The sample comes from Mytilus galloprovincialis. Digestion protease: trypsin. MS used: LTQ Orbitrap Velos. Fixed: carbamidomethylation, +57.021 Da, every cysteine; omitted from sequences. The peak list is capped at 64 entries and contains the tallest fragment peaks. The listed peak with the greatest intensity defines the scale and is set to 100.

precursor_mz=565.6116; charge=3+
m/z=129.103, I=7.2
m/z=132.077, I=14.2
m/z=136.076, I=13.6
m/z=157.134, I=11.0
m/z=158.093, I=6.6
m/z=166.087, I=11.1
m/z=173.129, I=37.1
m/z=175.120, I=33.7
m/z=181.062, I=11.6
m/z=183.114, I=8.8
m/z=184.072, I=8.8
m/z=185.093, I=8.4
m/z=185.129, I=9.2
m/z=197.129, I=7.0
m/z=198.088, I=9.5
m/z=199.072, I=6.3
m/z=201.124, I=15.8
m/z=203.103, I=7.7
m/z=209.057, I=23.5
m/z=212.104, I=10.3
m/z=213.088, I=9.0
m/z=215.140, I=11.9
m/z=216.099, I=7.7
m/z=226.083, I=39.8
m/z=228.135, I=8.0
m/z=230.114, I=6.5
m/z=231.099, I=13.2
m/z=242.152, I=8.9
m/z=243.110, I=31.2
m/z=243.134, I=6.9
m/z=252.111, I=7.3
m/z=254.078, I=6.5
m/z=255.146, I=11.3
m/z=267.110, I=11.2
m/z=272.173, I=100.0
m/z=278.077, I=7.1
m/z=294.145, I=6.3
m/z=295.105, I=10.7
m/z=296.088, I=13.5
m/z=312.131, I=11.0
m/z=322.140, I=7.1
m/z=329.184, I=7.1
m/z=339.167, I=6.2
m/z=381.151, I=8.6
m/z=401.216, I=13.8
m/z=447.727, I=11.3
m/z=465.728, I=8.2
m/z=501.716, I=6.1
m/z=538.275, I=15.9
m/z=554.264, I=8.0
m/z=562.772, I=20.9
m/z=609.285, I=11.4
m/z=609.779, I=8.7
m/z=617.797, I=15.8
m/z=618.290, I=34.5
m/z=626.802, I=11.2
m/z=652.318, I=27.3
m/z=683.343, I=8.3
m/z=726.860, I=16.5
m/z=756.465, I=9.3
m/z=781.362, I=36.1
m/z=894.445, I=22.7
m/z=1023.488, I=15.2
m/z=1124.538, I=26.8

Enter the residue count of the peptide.
14 residues in total.

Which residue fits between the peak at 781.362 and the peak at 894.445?
It works out to 113.083, which fits leucine or isoleucine (L/I) (residue mass 113.084).

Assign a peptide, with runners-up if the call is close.
1. NQSLQTEIENHEPR: confident, 99%

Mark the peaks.
- y1-17, 158.093
- internal SL-28, 173.129
- y1, 175.120
- internal SL-18, 183.114
- internal QS-18, 198.088
- internal SL, 201.124
- internal TE-28, 203.103
- internal QT-18, 212.104
- internal TE-18, 213.088
- internal EI-28, 215.140
- internal QS, 216.099
- b2-17, 226.083
- internal QT, 230.114
- internal TE, 231.099
- internal LQ, 242.152
- b2, 243.110
- internal EI, 243.134
- internal NH, 252.111
- y2-17, 255.146
- internal HE, 267.110
- y2, 272.173
- b3-18, 312.131
- internal QSL, 329.184
- internal ENH, 381.151
- y3, 401.216
- y7^2, 447.727
- y4, 538.275
- b5-17, 554.264
- y9^2, 562.772
- y10-18^2, 617.797
- y10-17^2, 618.290
- y10^2, 626.802
- y5, 652.318
- y11^2, 683.343
- y12^2, 726.860
- y6, 781.362
- y7, 894.445
- y8, 1023.488
- y9, 1124.538